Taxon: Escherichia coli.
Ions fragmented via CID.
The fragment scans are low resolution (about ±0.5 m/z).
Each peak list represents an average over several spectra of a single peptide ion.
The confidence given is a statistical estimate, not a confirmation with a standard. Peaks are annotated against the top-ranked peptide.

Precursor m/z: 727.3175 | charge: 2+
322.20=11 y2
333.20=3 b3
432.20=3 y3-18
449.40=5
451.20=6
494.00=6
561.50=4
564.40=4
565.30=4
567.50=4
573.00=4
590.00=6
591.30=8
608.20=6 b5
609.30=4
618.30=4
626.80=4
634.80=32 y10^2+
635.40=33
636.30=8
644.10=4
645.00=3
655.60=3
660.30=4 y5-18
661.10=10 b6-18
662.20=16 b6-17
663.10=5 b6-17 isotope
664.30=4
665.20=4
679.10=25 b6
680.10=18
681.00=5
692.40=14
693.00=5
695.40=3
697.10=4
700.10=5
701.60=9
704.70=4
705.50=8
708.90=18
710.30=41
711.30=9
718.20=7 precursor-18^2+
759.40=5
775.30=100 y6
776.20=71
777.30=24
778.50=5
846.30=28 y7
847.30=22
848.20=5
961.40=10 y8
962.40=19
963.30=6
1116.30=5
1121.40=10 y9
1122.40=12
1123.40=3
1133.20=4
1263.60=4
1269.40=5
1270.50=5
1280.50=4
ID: GQFC(+57.02)DAPNNQFR, high, 99%
Mods: carbamidomethylation on C4 | Theoretical neutral mass: 1452.6204 Da | Share of listed intensity explained: 37% | Bonds covered: 6 of 11 | Protein match: Ribulokinase (araB, P08204) | Position in protein: 40-51 | Species: Escherichia coli | Order taken from the database: G1-Q2, P7-Q10, F11-R12